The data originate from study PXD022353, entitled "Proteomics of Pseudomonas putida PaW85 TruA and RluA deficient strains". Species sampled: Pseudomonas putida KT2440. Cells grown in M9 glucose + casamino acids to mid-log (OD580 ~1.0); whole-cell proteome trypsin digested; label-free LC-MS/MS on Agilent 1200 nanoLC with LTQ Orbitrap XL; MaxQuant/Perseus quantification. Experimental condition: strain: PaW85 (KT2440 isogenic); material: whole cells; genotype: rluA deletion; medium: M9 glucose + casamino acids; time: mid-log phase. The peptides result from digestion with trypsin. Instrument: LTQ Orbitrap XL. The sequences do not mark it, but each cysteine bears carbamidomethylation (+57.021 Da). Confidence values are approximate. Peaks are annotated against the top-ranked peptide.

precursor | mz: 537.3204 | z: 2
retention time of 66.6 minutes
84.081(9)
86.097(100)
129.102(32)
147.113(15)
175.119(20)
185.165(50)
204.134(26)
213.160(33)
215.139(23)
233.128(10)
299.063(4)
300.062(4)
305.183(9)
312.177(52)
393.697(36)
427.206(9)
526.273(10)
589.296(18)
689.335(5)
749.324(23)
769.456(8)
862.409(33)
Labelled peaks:
86.097: immonium L/I
129.102: y1-H2O
204.134: y2
215.139: b2
147.113: y1
305.183: y3
84.081: immonium K-NH3
769.456: b7
Peptide: LTDRIGITGK (strong, 90%)
Mods: none
Error: +2.0 ppm
Bond coverage: 4 of 9
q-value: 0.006
From protein: Argininosuccinate lyase (argH, P59618)
Measured neutral mass: 1072.626 Da
Order taken from the database: L1-T2, D3-I7